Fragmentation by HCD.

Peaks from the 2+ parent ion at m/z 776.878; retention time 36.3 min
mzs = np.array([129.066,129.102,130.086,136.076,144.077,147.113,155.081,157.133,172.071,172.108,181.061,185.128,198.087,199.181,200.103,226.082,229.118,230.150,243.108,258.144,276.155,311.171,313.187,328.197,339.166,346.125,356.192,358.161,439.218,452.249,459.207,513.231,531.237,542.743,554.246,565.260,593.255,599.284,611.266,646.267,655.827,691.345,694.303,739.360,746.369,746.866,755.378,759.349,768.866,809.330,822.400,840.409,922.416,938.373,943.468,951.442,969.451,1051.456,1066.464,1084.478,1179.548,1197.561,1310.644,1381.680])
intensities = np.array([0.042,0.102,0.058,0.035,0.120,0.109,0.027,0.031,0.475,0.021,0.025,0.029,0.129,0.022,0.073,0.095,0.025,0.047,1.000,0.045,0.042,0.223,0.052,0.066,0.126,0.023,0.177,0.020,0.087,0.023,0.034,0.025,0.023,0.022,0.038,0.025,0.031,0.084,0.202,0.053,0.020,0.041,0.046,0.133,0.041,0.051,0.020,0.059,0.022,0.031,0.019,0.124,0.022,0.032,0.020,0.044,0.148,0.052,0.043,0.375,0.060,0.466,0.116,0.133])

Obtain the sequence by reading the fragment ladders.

Neutral precursor mass: 1551.741 Da, from m/z 776.878 at charge 2+.

Reading the y ions from the C-terminus, with water plus a proton (19.018) as the start:
y1 147.113: +128.095 = K
y2 276.155: +129.042 = E
y3 439.218: +163.063 = Y
y4 554.246: +115.028 = D
y5 611.266: +57.020 = G
y6 739.360: +128.094 = K
y7 840.409: +101.049 = T
y8 969.451: +129.042 = E
y9 1084.478: +115.027 = D
y10 1197.561: +113.083 = L/I
y11 1310.644: +113.083 = L/I
y12 1381.680: +71.036 = A
From the last y ion to the intact peptide (MH+): 171.07 = a gap consistent with G + N

From the N-terminus, the b series, with one proton (1.007) as its origin:
b? 172.071: +171.064 = a gap consistent with G + N
b? 243.108: +71.037 = A
b? 356.192: +113.084 = L/I

That gives {171.064}ALLDETKGDYEK; these steps do not settle the rest. L = Leu or Ile.

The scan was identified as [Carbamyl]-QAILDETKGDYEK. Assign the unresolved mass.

Gap 171.064 -> [Carbamyl]-Q (171.064)
Whole peptide: calculated 1551.742 Da, measured 1551.741.

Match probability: 0.99
Ion assignments: 129.10 is y1-H2O, 130.09 is y1-NH3, 136.08 is imm. Y, 144.08 is a1, 147.11 is y1, 157.13 is int. AI-CO, 172.07 is b1, 185.13 is int. AI, 226.08 is b2-NH3, 229.12 is int. LD, 230.15 is int. TK, 243.11 is b2, 258.14 is y2-H2O, 276.16 is y2, 328.20 is a3, 339.17 is b3-NH3, 346.13 is int. DET, 356.19 is b3, 358.16 is int. LDE, 439.22 is y3, 452.25 is b4-NH3, 459.21 is int. LDET, 542.74 is y9²⁺, 554.25 is y4, 593.26 is y5-H2O, 599.28 is y10²⁺, 611.27 is y5, 655.83 is y11²⁺, 691.35 is y12²⁺, 739.36 is y6, 822.40 is y7-H2O, 840.41 is y7, 951.44 is y8-H2O, 969.45 is y8, 1066.46 is y9-H2O, 1084.48 is y9, 1179.55 is y10-H2O, 1197.56 is y10, 1310.64 is y11, 1381.68 is y12